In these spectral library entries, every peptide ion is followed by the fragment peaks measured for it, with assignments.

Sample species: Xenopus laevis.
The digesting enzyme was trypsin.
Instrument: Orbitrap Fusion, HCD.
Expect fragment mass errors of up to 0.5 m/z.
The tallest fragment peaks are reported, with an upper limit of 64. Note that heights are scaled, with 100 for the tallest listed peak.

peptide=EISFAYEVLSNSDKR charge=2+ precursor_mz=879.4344
129.05 89
136.11 61 immonium Y
147.13 20
175.11 45 y_1
185.08 21
197.18 20
202.04 28
215.12 48 a_2
216.18 28
226.21 34
235.12 34
244.13 40
303.15 58 y_2
312.21 34
315.16 35
317.12 32
320.15 24
330.15 24 b_3
417.33 17
434.87 20
441.23 25
459.15 24 b_4-H2O
463.24 19
464.21 18
520.34 18
535.31 22
548.40 20 b_5
562.28 29
563.27 24
587.73 23
616.34 23
619.27 19 y_5
641.13 26
676.18 20
687.27 17
689.26 20 y_6-NH3
706.28 55 y_6
707.34 23 y_6 isotope
715.07 43 y_12(2+)
735.50 18
758.48 38 y_13(2+)
795.50 19
819.35 58 y_7
822.45 39
870.68 33 parent-H2O(2+)
918.49 54 y_8
919.40 33 y_8 isotope
939.65 19
977.22 18
990.92 16
1030.06 20
1047.45 73 y_9
1048.46 29 y_9 isotope
1073.00 22
1075.60 18
1198.50 18
1199.37 15
1210.57 100 y_10
1211.58 48 y_10 isotope
1281.57 42 y_11
1282.63 33 y_11 isotope
1428.65 23 y_12
1515.79 21 y_13
1516.73 36
Assignment confidence: 90%